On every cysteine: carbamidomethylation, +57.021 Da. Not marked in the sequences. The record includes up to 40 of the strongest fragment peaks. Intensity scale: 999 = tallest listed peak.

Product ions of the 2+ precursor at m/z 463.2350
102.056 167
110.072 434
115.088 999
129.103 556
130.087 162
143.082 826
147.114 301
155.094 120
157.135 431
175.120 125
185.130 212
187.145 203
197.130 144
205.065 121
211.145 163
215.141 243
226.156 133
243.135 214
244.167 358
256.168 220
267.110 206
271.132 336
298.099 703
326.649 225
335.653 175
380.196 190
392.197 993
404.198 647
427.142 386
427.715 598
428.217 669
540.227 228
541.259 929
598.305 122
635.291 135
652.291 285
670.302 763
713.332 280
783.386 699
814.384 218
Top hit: AALQ[Deamidated]HCPK (confidence 0.99)
Mods: deamidation on Q4
Calculated mass: 924.4487 Da
Backbone bonds with an ion: 7 of 7
Measured neutral mass: 924.455 Da
Residues whose order the peaks leave open: none
Fragment ions: 147.114 -> y(1), 244.167 -> y(2), 404.198 -> y(3), 541.259 -> y(4), 271.132 -> y(4)^2, 670.302 -> y(5), 335.653 -> y(5)^2, 783.386 -> y(6), 392.197 -> y(6)^2, 427.715 -> y(7)^2, 143.082 -> b(2), 256.168 -> b(3), 129.103 -> y(1)-18, 130.087 -> y(1)-17, 226.156 -> y(2)-18, 115.088 -> a(2), 157.135 -> int(AL-28), 185.130 -> int(AL), 215.141 -> int(LQ[Deamidated]-28), 243.135 -> int(LQ[Deamidated]), 267.110 -> int(Q[Deamidated]H), 298.099 -> int(HC), 380.196 -> int(LQ[Deamidated]H), 427.142 -> int(Q[Deamidated]HC), 540.227 -> int(LQ[Deamidated]HC), 110.072 -> H immonium

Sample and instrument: The analysed material came from Homo sapiens. Sample conditions: method: Q Exactive, LC-MS/MS. Proteins were subjected to digestion with trypsin. Tandem mass spectra were obtained by HCD.